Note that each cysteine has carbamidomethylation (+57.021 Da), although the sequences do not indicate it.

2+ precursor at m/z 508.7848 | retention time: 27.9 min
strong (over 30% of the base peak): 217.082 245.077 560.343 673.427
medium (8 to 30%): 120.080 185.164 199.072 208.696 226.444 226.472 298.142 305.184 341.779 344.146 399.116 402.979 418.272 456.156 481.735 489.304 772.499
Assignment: DEVIAAIGTK
Probability correct: 99%
Competing matches: none close
Elemental formula: C44H77N11O16
Monoisotopic mass: 1015.5550 Da
Order not fixed by the main ion series: D1-E2, G8-K10
Peaks accounted for: a2 = 217.082, b2 = 245.077, y3 = 305.184, b3 = 344.146, y4 = 418.272, y5 = 489.304, y6 = 560.343, y7 = 673.427, y8 = 772.499

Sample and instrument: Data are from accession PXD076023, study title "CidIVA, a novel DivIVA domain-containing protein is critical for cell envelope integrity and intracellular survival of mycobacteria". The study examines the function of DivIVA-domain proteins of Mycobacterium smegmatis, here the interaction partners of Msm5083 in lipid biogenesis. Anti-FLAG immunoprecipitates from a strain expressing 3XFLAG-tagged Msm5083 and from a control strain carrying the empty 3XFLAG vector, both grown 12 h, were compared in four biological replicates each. Protease for the digest: trypsin. Instrument: orbitrap; fragmentation: HCD.